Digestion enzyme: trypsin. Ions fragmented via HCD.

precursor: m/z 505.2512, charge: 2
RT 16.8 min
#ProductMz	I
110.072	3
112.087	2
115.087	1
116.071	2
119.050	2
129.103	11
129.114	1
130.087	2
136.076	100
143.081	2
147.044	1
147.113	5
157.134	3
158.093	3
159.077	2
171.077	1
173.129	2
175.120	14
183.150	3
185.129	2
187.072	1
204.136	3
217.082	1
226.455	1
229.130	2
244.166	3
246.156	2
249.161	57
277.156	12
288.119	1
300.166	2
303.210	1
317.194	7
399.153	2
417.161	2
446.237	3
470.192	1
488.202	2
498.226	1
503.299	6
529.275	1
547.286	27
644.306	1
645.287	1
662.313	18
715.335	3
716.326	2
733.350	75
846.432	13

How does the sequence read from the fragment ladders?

Since the precursor at m/z 505.2512 has charge 2+, its neutral mass is 1008.488 Da.

y ladder (C-terminus first), start = water + proton (19.018):
y1 175.120: +156.102 = R
y2 246.156: +71.036 = A
y3 317.194: +71.038 = A
y4 446.237: +129.043 = E
y5 547.286: +101.049 = T
y6 662.313: +115.027 = D
y7 733.350: +71.037 = A
y8 846.432: +113.082 = L/I
From the last y ion to the whole peptide (MH+): 163.06 = Y

Assigned peptide YLADTEAAR, theoretical mass 1008.488 Da. The mass differences alone cannot distinguish L from I.

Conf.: confident, 99%
Matched peaks: y1 175.120, y2 246.156, y3 317.194, y4 446.237, y5 547.286, y6 662.313, y7 733.350, y8 846.432, b2 277.156, y1-NH3 158.093, y2-NH3 229.130, y3-NH3 300.166, y5-H2O 529.275, y6-H2O 644.306, y6-NH3 645.287, y7-H2O 715.335, y7-NH3 716.326, a2 249.161, internal AA-CO 115.087, internal AA 143.081, internal LA-CO 157.134, internal AD-CO 159.077, internal LA 185.129, internal AD 187.072, internal DT 217.082, internal ADT 288.119, internal ADTE 417.161, immonium R-NH3 112.087, immonium R 129.114, immonium Y 136.076